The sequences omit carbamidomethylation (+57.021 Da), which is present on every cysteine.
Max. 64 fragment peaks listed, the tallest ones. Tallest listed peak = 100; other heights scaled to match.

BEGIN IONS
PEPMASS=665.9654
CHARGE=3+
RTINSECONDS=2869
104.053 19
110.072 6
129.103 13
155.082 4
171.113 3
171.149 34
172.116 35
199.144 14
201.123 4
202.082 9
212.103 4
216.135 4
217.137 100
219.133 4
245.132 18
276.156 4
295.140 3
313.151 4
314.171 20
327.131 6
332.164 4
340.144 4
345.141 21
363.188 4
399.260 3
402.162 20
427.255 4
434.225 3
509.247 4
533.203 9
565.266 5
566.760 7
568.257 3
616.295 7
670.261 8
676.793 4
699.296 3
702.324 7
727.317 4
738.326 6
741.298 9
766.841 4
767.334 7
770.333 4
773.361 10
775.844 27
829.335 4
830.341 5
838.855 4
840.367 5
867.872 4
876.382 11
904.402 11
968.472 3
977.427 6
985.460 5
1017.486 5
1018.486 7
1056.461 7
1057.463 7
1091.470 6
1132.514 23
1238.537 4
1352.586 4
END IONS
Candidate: MISNPTNFNHVAHMGPGDG
P(correct): 0.99
Next best: none
Calculated mass: 1994.8727 Da
Precursor error: +0.8 ppm
Cleavages seen: 14 of 18
Protein's organism: Homo sapiens
Peak annotations: 217.137 = a2, 775.844 = y15++, 345.141 = y4, 402.162 = y5, 104.053 = imm(M), 245.132 = b2, 876.382 = y17++, 533.203 = y6, 202.082 = internal SN, 741.298 = y8, 670.261 = y7, 767.334 = y15-NH3++, 110.072 = imm(H), 1091.470 = y11, 327.131 = y4-H2O, 977.427 = y10, 840.367 = y9, 313.151 = internal NPT, 155.082 = internal GP, 766.841 = y15-H2O++, 867.872 = y17-NH3++, 332.164 = b3, 340.144 = internal AHM, 201.123 = internal IS, 1238.537 = y12, 212.103 = internal NP, 727.317 = y14++, 1352.586 = y13, 676.793 = y13++, 295.140 = internal NPT-H2O, 171.113 = internal VA

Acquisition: The sample was prepared from Homo sapiens. Conditions of this sample: material: kidney tissue; method: LC-MS/MS, Q Exactive HF. Peptide fragmentation: HCD.